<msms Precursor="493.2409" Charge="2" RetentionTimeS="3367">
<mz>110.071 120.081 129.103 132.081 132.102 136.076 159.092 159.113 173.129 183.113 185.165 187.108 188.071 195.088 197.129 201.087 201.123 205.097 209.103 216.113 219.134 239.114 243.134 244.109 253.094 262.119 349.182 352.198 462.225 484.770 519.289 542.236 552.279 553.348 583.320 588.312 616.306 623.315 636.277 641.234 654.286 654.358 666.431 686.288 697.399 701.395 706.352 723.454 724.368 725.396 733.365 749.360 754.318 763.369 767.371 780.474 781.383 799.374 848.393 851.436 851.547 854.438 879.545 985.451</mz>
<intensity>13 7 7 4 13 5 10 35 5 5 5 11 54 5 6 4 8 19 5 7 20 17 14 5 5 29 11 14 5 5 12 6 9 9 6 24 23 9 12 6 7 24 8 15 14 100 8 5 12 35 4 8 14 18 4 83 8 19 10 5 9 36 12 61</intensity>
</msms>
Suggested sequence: THIAEATGW (confident)
Modified residues: none
Chemical formula: C44H64N12O14
Calculated monoisotopic mass: 984.4665 Da
Explained intensity: 17%
Bonds covered: 6 of 8
From protein: Transcription factor Dp-2 (TFDP2, Q14188)
Stretches of unproven order: T1-H2, A4-E5
Peak annotations:
205.097	y(1)
262.119	y(2)
239.114	b(2)
352.198	b(3)
552.279	b(5)
623.315	b(6)
724.368	b(7)
781.383	b(8)
244.109	y(2)-H2O
706.352	b(7)-H2O
763.369	b(8)-H2O
110.071	imm(H)
159.092	imm(W)

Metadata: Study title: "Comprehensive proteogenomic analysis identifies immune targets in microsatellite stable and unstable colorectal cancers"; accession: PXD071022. This one is from Homo sapiens. Protease treatment was omitted before the peptides were measured. The instrument was Orbitrap Ascend.